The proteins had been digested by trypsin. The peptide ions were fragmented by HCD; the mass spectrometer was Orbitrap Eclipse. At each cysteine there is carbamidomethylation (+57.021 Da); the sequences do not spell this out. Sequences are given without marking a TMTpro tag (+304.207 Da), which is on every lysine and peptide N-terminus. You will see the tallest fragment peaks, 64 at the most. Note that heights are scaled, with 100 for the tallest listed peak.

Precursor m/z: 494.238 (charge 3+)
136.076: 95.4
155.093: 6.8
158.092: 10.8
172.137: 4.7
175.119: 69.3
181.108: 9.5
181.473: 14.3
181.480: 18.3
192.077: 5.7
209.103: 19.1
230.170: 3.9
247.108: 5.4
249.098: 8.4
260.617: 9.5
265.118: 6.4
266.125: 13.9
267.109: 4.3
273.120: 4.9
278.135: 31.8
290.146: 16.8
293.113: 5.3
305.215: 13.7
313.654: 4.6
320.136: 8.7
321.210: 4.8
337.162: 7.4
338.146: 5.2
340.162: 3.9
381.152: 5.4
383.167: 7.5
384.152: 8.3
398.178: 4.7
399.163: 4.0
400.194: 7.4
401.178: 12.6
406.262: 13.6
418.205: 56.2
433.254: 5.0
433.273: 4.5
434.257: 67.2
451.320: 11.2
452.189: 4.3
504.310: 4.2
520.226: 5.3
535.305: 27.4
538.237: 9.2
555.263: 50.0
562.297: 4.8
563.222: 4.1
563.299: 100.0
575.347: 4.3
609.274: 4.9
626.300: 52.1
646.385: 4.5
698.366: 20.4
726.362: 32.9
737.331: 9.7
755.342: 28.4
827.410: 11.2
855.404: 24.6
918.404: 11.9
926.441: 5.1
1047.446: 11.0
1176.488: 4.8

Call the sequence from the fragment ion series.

Charge 3+ and m/z 494.238 put the neutral mass of the precursor at 1479.692 Da.

y ladder, read from the C-terminal end, beginning with water plus a proton (19.018):
y1 175.119: +156.101 = R
y2 290.146: +115.027 = D
y3 418.205: +128.059 = Q
y4 555.263: +137.058 = H
y5 626.300: +71.037 = A
y6 755.342: +129.042 = E
y7 918.404: +163.062 = Y
y8 1047.446: +129.042 = E
Final y -> MH+: 433.25 = E with the terminal +304.21

b ladder, starting at 1.007 for a proton, read from the N-terminus:
b1 434.257: +433.250 = E with the terminal +304.21
b2 563.299: +129.042 = E
b3 726.362: +163.063 = Y
b4 855.404: +129.042 = E
b5 926.441: +71.037 = A

The peptide matched here is EEYEAHQDR; its mass is calculated as 1479.691 Da.

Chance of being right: 99%
Assignments: 175.119 (y(1)) | 290.146 (y(2)) | 418.205 (y(3)) | 555.263 (y(4)) | 278.135 (y(4)++) | 626.300 (y(5)) | 313.654 (y(5)++) | 755.342 (y(6)) | 918.404 (y(7)) | 1047.446 (y(8)) | 434.257 (b(1)) | 563.299 (b(2)) | 726.362 (b(3)) | 855.404 (b(4)) | 926.441 (b(5)) | 158.092 (y(1)-NH3) | 273.120 (y(2)-NH3) | 400.194 (y(3)-H2O) | 401.178 (y(3)-NH3) | 538.237 (y(4)-NH3) | 609.274 (y(5)-NH3) | 737.331 (y(6)-H2O) | 406.262 (a(1)) | 535.305 (a(2)) | 698.366 (a(3)) | 827.410 (a(4)) | 181.108 (int(AH-CO)) | 209.103 (int(AH)) | 265.118 (int(EY-CO)) | 266.125 (int(HQ)) | 293.113 (int(EY)) | 320.136 (int(EAH-H2O)) | 337.162 (int(AHQ)) | 338.146 (int(EAH)) | 381.152 (int(HQD)) | 452.189 (int(AHQD)) | 136.076 (imm(Y)) | 305.215 (intact tag)